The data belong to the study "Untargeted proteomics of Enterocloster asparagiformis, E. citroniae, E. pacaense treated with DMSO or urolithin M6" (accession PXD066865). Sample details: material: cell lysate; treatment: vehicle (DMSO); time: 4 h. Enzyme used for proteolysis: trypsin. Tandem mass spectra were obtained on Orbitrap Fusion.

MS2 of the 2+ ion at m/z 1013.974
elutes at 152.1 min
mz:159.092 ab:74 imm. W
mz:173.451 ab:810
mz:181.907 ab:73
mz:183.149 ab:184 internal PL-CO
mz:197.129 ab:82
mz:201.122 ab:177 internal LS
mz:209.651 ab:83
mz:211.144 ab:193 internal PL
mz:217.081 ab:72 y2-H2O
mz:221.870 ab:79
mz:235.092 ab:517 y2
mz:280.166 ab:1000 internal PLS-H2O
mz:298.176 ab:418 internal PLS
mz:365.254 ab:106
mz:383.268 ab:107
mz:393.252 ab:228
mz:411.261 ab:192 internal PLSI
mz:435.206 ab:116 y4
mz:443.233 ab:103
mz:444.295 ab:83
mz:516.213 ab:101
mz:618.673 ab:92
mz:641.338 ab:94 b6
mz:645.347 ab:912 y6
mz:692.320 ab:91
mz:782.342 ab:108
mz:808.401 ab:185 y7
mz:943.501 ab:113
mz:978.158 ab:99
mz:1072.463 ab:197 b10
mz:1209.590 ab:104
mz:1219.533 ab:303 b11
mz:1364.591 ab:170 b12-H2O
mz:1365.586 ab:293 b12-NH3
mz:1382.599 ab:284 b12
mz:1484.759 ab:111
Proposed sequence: VAWNGLSDNDFYPLSISE (confidence 90%)
Chemical formula: C92H131N21O31; Monoisotopic mass: 2025.9320 Da; Explained intensity: 68%; Taxon: Enterocloster hominis; Observed mass: 2025.933 Da